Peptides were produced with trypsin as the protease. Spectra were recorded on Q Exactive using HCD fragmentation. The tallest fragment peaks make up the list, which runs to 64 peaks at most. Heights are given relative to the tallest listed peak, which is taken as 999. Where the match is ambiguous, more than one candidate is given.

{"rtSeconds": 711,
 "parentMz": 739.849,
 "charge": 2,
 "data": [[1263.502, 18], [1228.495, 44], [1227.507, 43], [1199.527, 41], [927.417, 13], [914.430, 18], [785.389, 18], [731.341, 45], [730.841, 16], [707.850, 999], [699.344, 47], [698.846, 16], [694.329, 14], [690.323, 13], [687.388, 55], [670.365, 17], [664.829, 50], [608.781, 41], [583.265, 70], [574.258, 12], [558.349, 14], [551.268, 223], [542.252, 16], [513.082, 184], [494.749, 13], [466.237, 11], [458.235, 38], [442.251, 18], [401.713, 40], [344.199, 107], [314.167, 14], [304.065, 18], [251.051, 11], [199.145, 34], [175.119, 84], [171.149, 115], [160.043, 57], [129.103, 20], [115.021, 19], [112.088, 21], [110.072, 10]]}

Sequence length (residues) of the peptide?
Peptide length = 12 residues.

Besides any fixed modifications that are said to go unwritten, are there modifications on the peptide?
Yes, the peptide carries oxidation on M5.

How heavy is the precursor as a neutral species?
Computed: 1477.683 Da. Method: (m/z − 1.00728) × 2.

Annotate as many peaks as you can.
| m/z | ion |
|---|---|
| 175.119 | y1 |
| 558.349 | y4 |
| 687.388 | y5 |
| 401.713 | y6++ |
| 466.237 | y7++ |
| 583.265 | y9++ |
| 690.323 | y11++ |
| 199.145 | b2 |
| 314.167 | b3 |
| 442.251 | y3-NH3 |
| 670.365 | y5-NH3 |
| 785.389 | y6-NH3 |
| 914.430 | y7-NH3 |
| 551.268 | y9-CH4SO++ |
| 574.258 | y9-H2O++ |
| 171.149 | a2 |
| 707.850 | precursor-CH4SO++ |
| 730.841 | precursor-H2O++ |
| 731.341 | precursor-NH3++ |
| 112.088 | immonium R-NH3 |

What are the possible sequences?
VVDSM(ox)EDEVQRR (prob. 99%)

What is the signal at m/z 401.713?
Peak at m/z 401.713, assigned y6++: the last 6 residues (DEVQRR), charge 2+.